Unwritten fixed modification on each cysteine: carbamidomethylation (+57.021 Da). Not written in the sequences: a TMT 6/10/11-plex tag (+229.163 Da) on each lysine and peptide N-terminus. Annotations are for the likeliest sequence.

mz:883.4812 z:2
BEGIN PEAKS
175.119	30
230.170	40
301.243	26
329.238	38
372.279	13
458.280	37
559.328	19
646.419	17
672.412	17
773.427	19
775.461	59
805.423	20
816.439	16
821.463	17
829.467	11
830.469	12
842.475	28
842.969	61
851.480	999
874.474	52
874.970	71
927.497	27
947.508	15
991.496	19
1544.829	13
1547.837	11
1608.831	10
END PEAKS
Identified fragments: y1 +R 175.119 | y3 +NK 646.419 | y4 +E 775.461 | y6 +GD 947.508 | b1 +V 329.238 | b2 +E 458.280 | b3 +T 559.328 | b4 +L 672.412 | b7 +M(ox)GD 991.496 | b7-CH4SO 927.497 | a1 301.243 | p-CH4SO^2 851.480 | p-H2O^2 874.474 | p-NH3^2 874.970 | intact tag 230.170
Candidate: VETLM(ox)GDENKR
Match confidence: almost certain
Runners-up: -
Modified residues: oxidation on M5 | Molecular formula: C68[13C]8H130N18[15N]2O25S | Calculated mass: 1764.9446 Da | Precursor error: +1.8 ppm | Intensity explained: 86% | Bond coverage: 8 of 10 | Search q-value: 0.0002 | Source protein: Polyribonucleotide nucleotidyltransferase (pnp, A0ABX6NLN8) | Protein's organism: Oceanidesulfovibrio marinus | Order not shown by the fragments: G6-D7, N9-K10

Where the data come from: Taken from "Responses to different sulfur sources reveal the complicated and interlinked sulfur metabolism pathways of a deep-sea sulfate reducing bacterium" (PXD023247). Organism of origin: Oceanidesulfovibrio marinus. The proteins underwent trypsin digestion. Fragment spectra were generated by HCD and measured on Q Exactive Plus.